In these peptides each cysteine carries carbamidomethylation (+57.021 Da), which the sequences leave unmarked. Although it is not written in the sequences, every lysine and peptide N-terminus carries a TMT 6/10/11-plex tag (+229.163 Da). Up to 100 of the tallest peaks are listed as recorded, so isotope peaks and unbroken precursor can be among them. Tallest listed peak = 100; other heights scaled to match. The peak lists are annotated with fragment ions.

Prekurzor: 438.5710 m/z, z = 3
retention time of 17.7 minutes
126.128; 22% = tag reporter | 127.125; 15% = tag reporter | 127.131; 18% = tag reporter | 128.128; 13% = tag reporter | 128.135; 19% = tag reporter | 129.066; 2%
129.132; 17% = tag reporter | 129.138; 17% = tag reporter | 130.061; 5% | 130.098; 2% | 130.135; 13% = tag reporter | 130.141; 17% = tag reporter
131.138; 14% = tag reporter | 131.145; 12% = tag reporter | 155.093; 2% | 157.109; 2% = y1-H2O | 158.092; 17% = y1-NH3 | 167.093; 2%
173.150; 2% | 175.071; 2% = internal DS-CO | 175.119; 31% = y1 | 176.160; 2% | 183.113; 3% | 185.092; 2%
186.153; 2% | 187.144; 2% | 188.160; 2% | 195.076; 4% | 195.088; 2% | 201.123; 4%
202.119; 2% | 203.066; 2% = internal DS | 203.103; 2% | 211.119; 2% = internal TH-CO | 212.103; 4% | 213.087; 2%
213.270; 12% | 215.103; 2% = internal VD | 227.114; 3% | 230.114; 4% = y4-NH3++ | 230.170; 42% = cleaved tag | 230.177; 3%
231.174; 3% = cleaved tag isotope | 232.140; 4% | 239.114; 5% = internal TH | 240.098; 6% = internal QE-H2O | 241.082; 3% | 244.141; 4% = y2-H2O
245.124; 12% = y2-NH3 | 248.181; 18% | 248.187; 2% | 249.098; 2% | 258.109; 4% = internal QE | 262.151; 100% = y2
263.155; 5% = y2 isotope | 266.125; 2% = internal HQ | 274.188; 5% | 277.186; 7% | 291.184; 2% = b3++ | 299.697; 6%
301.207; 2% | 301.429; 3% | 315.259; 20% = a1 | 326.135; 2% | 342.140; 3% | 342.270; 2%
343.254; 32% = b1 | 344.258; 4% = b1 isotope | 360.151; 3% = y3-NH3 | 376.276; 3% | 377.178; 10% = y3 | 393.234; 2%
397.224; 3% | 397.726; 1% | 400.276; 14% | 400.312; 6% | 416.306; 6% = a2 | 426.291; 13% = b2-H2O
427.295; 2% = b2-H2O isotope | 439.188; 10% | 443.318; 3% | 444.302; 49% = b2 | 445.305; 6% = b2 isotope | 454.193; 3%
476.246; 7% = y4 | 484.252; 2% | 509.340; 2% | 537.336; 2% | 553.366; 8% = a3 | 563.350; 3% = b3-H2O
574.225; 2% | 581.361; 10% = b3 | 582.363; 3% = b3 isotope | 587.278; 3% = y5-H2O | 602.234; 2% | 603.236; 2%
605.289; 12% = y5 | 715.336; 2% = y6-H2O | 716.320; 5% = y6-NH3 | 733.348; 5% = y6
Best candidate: ITHQEVDSR
Assignment confidence: 99%
Other contenders: none in contention
Modified residues: only the fixed ones | Matched intensity: 78% | Bonds covered: 8 of 8 | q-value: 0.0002 | Protein match: Histone-lysine N-methyltransferase SETD7 (Setd7, Q8VHL1) | Position in protein: 250-258

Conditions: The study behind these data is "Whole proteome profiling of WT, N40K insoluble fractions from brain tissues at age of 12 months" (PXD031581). Source organism: Mus musculus. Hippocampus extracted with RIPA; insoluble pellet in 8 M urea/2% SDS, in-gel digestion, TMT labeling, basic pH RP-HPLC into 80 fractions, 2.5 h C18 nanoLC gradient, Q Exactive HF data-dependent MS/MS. Conditions of this sample: run type: fraction series; material: hippocampus; time: 12 months of age; extract: RIPA-insoluble fraction (8 M urea, 2% SDS); tmt mix: wild type and N40K transgenic; fraction: 30. Protein cleavage by trypsin. Instrument used: Q Exactive HF. Fragmentation used: HCD.